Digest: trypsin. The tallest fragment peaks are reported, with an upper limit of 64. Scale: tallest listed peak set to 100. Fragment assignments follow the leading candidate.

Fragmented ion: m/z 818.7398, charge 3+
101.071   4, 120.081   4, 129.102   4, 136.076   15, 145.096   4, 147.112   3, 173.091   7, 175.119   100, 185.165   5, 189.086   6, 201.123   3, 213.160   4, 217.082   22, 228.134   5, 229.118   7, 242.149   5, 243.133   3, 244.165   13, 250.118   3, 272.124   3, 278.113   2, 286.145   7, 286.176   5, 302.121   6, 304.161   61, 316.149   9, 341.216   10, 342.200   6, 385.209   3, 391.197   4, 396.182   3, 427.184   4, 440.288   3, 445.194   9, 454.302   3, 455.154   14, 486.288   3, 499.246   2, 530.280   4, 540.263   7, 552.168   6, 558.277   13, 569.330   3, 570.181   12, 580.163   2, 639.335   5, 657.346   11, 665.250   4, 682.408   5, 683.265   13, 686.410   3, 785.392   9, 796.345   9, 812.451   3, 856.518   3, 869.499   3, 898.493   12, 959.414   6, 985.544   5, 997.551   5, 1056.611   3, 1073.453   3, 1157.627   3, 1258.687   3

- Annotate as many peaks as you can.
  y1 (175.119) | y2 (304.161) | b2 (217.082) | imm Y (136.076) | y3 (455.154) | b5 (558.277) | y5 (683.265) | y4 (570.181) | b8 (898.493) | b6 (657.346) | internal-LVQ (341.216) | y6 (796.345) | b4 (445.194) | b3 (316.149) | b5-H2O (540.263) | internal-EV (229.118) | y4-H2O (552.168) | internal-VEL (342.200) | a2 (189.086) | y7 (959.414) | b9 (997.551) | internal-VQ (228.134) | internal-QL (242.149) | internal-LV-CO (185.165) | b6-H2O (639.335) | y5-H2O (665.250) | b4-H2O (427.184) | imm Q (101.071) | a5 (530.280) | internal-LV (213.160) | internal-NYL (391.197) | internal-NY-CO (250.118) | y8 (1073.453) | internal-EV-CO (201.123) | internal-DGV (272.124) | internal-EL (243.133) | internal-VQLV (440.288) | internal-VIDG (385.209) | internal-LVQL (454.302) | internal-NY (278.113)

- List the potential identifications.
  SEVELVQLVIDGVNYLIDC(triox)ER
Reliability: 90%

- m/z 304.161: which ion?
  The signal at m/z 304.161 corresponds to y2, namely the last 2 residues (ER), charge 1+.

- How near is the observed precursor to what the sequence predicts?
  The computed m/z is 818.7405; the error is therefore -0.8 ppm.